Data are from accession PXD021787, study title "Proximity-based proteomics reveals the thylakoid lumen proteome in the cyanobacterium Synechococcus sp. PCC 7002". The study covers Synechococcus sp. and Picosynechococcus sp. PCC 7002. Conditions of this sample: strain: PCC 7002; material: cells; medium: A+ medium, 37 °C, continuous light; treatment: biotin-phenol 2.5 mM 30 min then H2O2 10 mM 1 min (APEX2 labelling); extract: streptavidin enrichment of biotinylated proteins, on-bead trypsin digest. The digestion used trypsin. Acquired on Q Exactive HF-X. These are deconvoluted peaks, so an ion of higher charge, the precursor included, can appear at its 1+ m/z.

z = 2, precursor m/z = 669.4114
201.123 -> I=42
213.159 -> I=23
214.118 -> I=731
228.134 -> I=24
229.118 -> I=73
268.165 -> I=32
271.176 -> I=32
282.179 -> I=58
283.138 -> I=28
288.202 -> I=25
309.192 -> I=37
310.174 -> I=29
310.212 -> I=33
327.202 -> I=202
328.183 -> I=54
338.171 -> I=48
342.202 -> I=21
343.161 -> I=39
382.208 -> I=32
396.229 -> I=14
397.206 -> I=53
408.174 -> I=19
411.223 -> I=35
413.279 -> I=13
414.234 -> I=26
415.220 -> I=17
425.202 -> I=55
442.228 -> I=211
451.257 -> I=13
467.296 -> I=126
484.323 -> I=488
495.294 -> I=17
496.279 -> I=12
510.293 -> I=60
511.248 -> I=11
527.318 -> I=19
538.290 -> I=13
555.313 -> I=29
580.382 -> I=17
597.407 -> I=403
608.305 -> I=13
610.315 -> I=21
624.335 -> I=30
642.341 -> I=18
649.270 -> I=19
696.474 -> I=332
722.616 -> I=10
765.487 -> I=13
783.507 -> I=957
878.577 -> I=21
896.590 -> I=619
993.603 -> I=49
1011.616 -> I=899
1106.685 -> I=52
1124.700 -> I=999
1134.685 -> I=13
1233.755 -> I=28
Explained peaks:
ion	m/z
b2 +DL	229.118
b3 +I	342.202
b9	993.603
b10 +I	1106.685
a2	201.123
Proposed sequence: DLILPLAEKIGR (confidence 90%)
Modifications: none
Molecular formula: C61H108N16O17
Calculated monoisotopic mass: 1336.8078 Da
Mass error: +0.3 ppm
Matched intensity: 3%
Bonds covered: 4 of 11
Residues whose order the peaks leave open: D1-L2, L4-K9, G11-R12